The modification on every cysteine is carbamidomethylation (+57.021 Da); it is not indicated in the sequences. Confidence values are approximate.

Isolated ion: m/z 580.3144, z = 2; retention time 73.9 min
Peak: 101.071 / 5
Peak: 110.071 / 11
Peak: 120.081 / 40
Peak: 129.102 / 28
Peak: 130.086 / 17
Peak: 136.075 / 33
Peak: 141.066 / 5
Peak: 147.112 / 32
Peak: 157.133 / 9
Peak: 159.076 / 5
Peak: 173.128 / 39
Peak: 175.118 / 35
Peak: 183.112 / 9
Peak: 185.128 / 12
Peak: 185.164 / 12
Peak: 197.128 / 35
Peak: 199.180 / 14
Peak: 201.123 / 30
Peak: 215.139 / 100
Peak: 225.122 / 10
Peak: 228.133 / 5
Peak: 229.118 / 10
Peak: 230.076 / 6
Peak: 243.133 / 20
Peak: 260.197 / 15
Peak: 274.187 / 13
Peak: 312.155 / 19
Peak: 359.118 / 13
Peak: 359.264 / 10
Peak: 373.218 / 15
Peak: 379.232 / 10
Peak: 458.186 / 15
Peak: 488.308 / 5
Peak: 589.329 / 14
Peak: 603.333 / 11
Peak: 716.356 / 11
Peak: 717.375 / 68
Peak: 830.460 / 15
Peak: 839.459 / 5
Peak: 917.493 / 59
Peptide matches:
* ELSINDEVIK: confident, 99%
PTMs: none
Formula: C50H86N12O19
Calculated mass: 1158.6132 Da
Cleavages seen: 8 of 9
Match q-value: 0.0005
Neutral mass: 1158.614 Da
Fragment matches:
215.139	a2
717.375	y6
917.493	y8
173.128	internal-LS-CO
147.112	y1
201.123	internal-LS
129.102	y1-H2O
243.133	b2
312.155	b3-H2O
130.086	y1-NH3
458.186	internal-NDEV
830.460	y7
260.197	y2
359.118	internal-NDE
603.333	y5
225.122	b2-H2O
229.118	internal-EV
359.264	y3
183.112	internal-LS-H2O
230.076	internal-ND
488.308	y4
228.133	internal-IN

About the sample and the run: Proteolytic enzyme: trypsin. The peptides were measured on Q Exactive HF.